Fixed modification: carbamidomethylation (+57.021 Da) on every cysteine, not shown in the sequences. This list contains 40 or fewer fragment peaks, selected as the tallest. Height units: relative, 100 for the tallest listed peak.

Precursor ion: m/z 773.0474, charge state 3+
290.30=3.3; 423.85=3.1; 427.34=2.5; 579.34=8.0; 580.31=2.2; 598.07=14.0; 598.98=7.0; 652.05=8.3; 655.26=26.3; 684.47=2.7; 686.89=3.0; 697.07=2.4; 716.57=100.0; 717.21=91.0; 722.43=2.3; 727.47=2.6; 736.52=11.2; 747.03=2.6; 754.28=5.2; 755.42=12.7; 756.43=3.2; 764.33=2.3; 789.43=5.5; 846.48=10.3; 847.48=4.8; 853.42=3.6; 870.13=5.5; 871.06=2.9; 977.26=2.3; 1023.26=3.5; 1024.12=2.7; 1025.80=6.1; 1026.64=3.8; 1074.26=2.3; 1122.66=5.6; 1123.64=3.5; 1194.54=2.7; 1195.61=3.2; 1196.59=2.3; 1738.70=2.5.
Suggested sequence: NVDSGSGGGGAGGGGGGGGGVGPLPPLPR (0.60); none of these (0.40)
Measured neutral mass: 2316.120 Da
Annotation:
290.30=3.3 "y5^2"; 423.85=3.1 "y8^2"; 427.34=2.5 "none"; 579.34=8.0 "y5"; 580.31=2.2 "y5+i"; 598.07=14.0 "none"; 598.98=7.0 "none"; 652.05=8.3 "none"; 655.26=26.3 "none"; 684.47=2.7 "none"; 686.89=3.0 "b20^2"; 697.07=2.4 "none"; 716.57=100.0 "none"; 717.21=91.0 "none"; 722.43=2.3 "none"; 727.47=2.6 "b21-18^2"; 736.52=11.2 "b21^2"; 747.03=2.6 "none"; 754.28=5.2 "none"; 755.42=12.7 "none"; 756.43=3.2 "none"; 764.33=2.3 "none"; 789.43=5.5 "y7"; 846.48=10.3 "y8"; 847.48=4.8 "y8+i"; 853.42=3.6 "none"; 870.13=5.5 "b24^2"; 871.06=2.9 "none"; 977.26=2.3 "none"; 1023.26=3.5 "none"; 1024.12=2.7 "none"; 1025.80=6.1 "none"; 1026.64=3.8 "none"; 1074.26=2.3 "none"; 1122.66=5.6 "none"; 1123.64=3.5 "none"; 1194.54=2.7 "none"; 1195.61=3.2 "none"; 1196.59=2.3 "none"; 1738.70=2.5 "b24".

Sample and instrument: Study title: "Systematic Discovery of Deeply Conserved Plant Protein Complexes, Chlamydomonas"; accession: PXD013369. Organism: Chlamydomonas reinhardtii. Co-fractionation mass spectrometry (CF-MS) of Chlamydomonas reinhardtii native protein extracts, used to find conserved plant protein complexes. Whole-organism extract of strain UTEX 90 was separated by size exclusion and by ion exchange chromatography. An attempted nuclear extract of the cell-wall-less strain UTEX 2337 was separated by size exclusion. Each fraction was analysed by LC-MS/MS. Recorded for this sample: run type: fraction series; strain: UTEX 2337 (cell wall-less); material: whole cells; extract: nuclear extract (CelLytic PN kit); method: size exclusion fractionation (BioSep-SEC-s4000), Orbitrap Fusion; fraction: 14. The proteins underwent trypsin digestion. Fragments were measured at unit resolution, so match them within 0.5 m/z.